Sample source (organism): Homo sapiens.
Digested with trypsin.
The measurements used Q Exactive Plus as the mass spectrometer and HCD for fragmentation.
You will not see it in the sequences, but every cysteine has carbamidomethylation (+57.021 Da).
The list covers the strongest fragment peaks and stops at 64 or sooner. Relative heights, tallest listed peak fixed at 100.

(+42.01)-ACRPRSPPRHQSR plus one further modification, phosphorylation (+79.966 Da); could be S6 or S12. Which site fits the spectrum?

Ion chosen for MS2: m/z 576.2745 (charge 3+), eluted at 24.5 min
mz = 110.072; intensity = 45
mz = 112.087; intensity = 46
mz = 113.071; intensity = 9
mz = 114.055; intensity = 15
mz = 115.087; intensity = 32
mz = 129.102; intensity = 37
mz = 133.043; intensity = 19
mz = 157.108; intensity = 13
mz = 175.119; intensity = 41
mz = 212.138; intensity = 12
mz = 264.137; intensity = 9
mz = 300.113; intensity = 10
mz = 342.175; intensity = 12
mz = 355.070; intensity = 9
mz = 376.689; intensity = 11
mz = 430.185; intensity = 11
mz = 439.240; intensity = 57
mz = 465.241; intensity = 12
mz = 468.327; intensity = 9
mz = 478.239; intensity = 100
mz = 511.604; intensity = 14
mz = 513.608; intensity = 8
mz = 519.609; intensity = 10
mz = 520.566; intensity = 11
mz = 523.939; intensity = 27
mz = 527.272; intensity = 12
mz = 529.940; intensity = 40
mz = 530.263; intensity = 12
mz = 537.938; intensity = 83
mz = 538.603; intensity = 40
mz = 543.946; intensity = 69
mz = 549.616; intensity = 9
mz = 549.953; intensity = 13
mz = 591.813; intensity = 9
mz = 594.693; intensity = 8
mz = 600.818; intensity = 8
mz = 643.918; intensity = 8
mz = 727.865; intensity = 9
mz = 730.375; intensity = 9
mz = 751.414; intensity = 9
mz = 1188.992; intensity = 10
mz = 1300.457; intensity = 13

So it is S6: (+42.01)-ACRPRS(+79.97)PPRHQSR. A modification at S6 accounts for y4++ at 264.137, y7++ at 439.240 and y4+ at 527.272, whereas one at S12 does not.

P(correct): 0.99
Annotated peaks: 175.119 -> y1+ | 527.272 -> y4+ | 264.137 -> y4++ | 439.240 -> y7++ | 114.055 -> b1+ | 430.185 -> b3+ | 342.175 -> b5++ | 157.108 -> y1-H2O+ | 376.689 -> b6-H3PO4++ | 727.865 -> b12-H3PO4++ | 110.072 -> imm. H | 112.087 -> imm. R-NH3 | 133.043 -> imm. C(cam)